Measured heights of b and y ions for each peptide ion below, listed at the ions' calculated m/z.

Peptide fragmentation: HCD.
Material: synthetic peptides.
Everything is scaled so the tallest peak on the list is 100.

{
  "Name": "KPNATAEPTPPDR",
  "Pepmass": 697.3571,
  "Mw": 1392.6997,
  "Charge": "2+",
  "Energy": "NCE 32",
  "mass": [175.119, 226.155, 411.235, 484.251, 633.310, 682.352, 712.362, 811.394, 882.432, 910.463, 983.479, 1054.516, 1168.559, 1219.595, 1265.612],
  "abundance": [35, 23, 12, 29, 40, 100, 32, 33, 37, 17, 51, 33, 56, 14, 69],
  "annotation": ["y1", "b2", "b4", "y4", "y12^2+", "y6", "b7", "y7", "y8", "b9", "y9", "y10", "y11", "b12", "y12"]
}

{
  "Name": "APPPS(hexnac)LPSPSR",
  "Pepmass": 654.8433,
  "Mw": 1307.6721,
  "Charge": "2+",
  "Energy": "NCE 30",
  "mass": [169.097, 175.119, 266.150, 359.204, 522.272, 543.289, 570.798, 619.325, 656.373, 946.484, 1043.537, 1140.589],
  "abundance": [50, 1, 10, 1, 1, 11, 60, 34, 1, 1, 26, 100],
  "annotation": ["b2", "y1", "b3", "y3", "y8^2+", "y5", "y9^2+", "y10^2+", "y6", "y7", "y8", "y9"]
}

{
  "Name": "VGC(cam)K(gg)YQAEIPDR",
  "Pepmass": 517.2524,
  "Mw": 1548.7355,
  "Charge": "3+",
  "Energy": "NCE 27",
  "mass": [157.097, 175.119, 194.103, 250.645, 290.146, 315.166, 317.128, 361.668, 387.199, 425.697, 461.216, 500.283, 525.737, 559.266, 617.315, 629.325, 697.330, 700.362, 722.329, 725.841, 828.421, 850.388, 921.425, 991.484, 1050.467],
  "abundance": [6, 29, 12, 2, 2, 3, 6, 6, 100, 10, 5, 47, 6, 10, 3, 58, 6, 74, 16, 9, 10, 9, 4, 4, 13],
  "annotation": ["b2", "y1", "y3^2+", "y4^2+", "y2", "y5^2+", "b3", "b5^2+", "y3", "b6^2+", "b7^2+", "y4", "b8^2+", "b4", "y9^2+", "y5", "y10^2+", "y6", "b5", "y11^2+", "y7", "b6", "b7", "y8", "b8"]
}

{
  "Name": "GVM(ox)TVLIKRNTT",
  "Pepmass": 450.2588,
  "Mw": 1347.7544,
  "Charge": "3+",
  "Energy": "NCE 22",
  "mass": [120.066, 157.097, 304.133, 423.264, 472.798, 523.322, 564.832, 596.840],
  "abundance": [2, 9, 3, 2, 2, 20, 9, 100],
  "annotation": ["y1", "b2", "b3", "y7^2+", "y8^2+", "y9^2+", "b10^2+", "y10^2+"]
}

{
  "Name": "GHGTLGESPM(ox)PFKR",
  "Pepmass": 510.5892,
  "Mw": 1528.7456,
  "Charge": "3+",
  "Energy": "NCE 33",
  "mass": [175.119, 195.088, 252.109, 274.171, 303.214, 347.689, 353.157, 370.172, 396.215, 418.698, 439.731, 450.282, 466.241, 523.262, 532.763, 547.335, 589.305, 639.829, 652.305, 668.340, 694.370, 739.337, 791.423, 878.455, 1007.498, 1064.519],
  "abundance": [11, 38, 6, 10, 3, 2, 5, 3, 36, 4, 11, 5, 8, 7, 5, 100, 5, 2, 18, 8, 8, 22, 17, 6, 1, 5],
  "annotation": ["y1", "b2", "b3", "y4^2+", "y2", "y5^2+", "b4", "b8^2+", "y6^2+", "b9^2+", "y7^2+", "y3", "b5", "b6", "y9^2+", "y4", "y10^2+", "y11^2+", "b7", "y12^2+", "y5", "b8", "y6", "y7", "y8", "y9"]
}

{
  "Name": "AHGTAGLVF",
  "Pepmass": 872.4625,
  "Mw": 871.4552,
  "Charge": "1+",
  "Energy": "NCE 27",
  "mass": [209.103, 266.125, 367.172, 438.210, 495.231, 608.315, 664.366, 707.383, 801.425],
  "abundance": [17, 5, 17, 21, 24, 90, 8, 100, 10],
  "annotation": ["b2", "b3", "b4", "b5", "b6", "b7", "y7", "b8", "y8"]
}

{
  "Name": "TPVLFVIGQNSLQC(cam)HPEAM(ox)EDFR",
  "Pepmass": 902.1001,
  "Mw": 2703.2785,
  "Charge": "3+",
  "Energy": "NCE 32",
  "mass": [175.119, 199.108, 298.176, 322.187, 411.260, 437.214, 505.716, 558.329, 566.257, 654.261, 657.397, 713.292, 770.481, 774.832, 784.329, 818.348, 875.370, 913.372, 939.399, 967.910, 1010.425, 1024.452, 1073.986, 1147.520, 1204.062, 1307.514, 1435.573, 1635.689, 1749.732],
  "abundance": [9, 33, 79, 100, 50, 8, 2, 30, 6, 2, 29, 4, 5, 3, 10, 9, 10, 5, 6, 44, 63, 40, 19, 38, 8, 11, 6, 3, 2],
  "annotation": ["y1", "b2", "b3", "y2", "b4", "y3", "y8^2+", "b5", "y4", "y10^2+", "b6", "y5", "b7", "y12^2+", "y6", "y13^2+", "y14^2+", "y7", "y15^2+", "y16^2+", "y8", "y17^2+", "y18^2+", "y19^2+", "y20^2+", "y10", "y11", "y13", "y14"]
}

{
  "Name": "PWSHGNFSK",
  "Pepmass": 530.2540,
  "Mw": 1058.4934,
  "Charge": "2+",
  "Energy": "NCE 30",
  "mass": [147.113, 234.145, 284.139, 340.151, 345.172, 371.171, 381.213, 388.688, 413.685, 457.201, 481.728, 495.256, 508.230, 552.278, 679.295, 689.337, 776.369, 826.363, 913.395, 962.448],
  "abundance": [27, 14, 38, 3, 8, 10, 5, 7, 3, 3, 29, 3, 5, 25, 5, 24, 100, 7, 3, 37],
  "annotation": ["y1", "y2", "b2", "b6^2+", "y6^2+", "b3", "y3", "y7^2+", "b7^2+", "b8^2+", "y8^2+", "y4", "b4", "y5", "b6", "y6", "y7", "b7", "b8", "y8"]
}

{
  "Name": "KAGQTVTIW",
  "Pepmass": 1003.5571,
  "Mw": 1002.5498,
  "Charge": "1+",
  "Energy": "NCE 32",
  "mass": [205.097, 257.161, 318.181, 385.219, 419.229, 486.267, 585.336, 686.383, 799.467],
  "abundance": [4, 7, 4, 22, 4, 31, 90, 68, 100],
  "annotation": ["y1", "b3", "y2", "b4", "y3", "b5", "b6", "b7", "b8"]
}